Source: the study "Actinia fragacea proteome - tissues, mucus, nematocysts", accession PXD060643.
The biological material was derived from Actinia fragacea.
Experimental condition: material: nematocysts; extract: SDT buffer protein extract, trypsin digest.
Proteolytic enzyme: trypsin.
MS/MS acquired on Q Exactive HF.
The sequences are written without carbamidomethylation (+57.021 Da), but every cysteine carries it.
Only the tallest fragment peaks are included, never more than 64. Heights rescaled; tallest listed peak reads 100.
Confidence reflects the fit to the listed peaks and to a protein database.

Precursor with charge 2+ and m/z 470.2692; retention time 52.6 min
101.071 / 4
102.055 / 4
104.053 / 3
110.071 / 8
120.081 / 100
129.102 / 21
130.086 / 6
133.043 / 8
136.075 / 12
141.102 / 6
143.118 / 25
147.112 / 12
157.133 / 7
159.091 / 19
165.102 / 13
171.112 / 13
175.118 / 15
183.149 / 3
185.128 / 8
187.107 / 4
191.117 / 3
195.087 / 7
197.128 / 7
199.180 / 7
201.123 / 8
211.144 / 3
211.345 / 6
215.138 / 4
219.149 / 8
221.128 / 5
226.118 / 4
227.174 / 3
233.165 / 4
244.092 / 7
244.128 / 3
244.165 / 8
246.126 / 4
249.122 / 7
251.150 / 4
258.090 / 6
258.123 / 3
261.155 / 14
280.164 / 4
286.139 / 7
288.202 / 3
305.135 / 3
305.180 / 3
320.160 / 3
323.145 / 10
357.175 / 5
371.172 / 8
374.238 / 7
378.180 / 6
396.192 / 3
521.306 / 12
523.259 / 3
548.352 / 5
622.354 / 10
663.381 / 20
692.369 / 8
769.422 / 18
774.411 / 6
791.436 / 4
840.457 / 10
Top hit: VAFTFLNK, 99%
Mods: none
Monoisotopic mass: 938.5226 Da
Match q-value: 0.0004
Neutral mass: 938.524 Da
Ion assignments: y1 (147.112), y2 (261.155), y3 (374.238), y4 (521.306), y5 (622.354), y6 (769.422), y7 (840.457), b2 (171.112), y1-H2O (129.102), y1-NH3 (130.086), y2-NH3 (244.128), a2 (143.118), internal-AFT (320.160), internal-FTF-H2O (378.180), internal-FTF (396.192), immonium F (120.081)